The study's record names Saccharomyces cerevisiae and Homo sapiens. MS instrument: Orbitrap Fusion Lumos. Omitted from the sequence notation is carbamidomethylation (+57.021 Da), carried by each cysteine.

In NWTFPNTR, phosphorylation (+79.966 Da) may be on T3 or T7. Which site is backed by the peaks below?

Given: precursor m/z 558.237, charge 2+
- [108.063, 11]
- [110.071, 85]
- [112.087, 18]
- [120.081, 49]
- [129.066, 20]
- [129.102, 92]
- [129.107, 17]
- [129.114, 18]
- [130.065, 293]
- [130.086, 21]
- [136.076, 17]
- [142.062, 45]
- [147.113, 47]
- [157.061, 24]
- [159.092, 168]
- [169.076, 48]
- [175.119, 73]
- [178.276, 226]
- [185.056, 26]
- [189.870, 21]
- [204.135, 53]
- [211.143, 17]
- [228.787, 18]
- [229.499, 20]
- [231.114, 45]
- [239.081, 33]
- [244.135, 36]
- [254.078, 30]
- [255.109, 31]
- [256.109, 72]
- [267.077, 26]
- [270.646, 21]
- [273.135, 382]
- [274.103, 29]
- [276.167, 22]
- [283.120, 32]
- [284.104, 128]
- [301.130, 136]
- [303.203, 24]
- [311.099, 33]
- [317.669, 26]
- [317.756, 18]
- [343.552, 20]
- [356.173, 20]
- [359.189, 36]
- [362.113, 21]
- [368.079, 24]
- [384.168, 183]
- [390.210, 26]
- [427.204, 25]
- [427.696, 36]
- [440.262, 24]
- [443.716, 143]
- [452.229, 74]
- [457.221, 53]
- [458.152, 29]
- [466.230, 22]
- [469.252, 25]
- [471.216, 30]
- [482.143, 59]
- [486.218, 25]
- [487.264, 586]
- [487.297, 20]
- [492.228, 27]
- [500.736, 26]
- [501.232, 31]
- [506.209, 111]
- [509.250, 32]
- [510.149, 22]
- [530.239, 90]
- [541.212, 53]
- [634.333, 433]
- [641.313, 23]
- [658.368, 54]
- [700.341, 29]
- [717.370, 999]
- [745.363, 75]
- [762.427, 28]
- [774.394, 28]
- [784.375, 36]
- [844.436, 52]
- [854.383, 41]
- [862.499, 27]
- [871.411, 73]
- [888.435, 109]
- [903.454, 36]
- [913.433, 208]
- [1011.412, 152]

Evidence: b3 at 482.143, y4 at 487.264 and y5 at 634.333. Fits T3. Does not fit T7. The modification is on T3: NWT[Phospho]FPNTR.

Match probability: 99%
Peak identities:
* 717.370 = y6-98
* 487.264 = y4
* 634.333 = y5
* 273.135 = a2
* 384.168 = b3-98
* 159.092 = imm. W
* 301.130 = b2
* 284.104 = b2-17
* 452.229 = y7-98^2
* 175.119 = y1
* 482.143 = b3
* 120.081 = imm. F
* 903.454 = y7-98
* 244.135 = y4^2
* 359.189 = y6-98^2
* 509.250 = p-98^2
* 283.120 = b2-18
* 390.210 = y3
* 317.669 = y5^2
* 469.252 = y4-18
* 276.167 = y2
* 112.087 = imm. R-17
* 129.114 = imm. R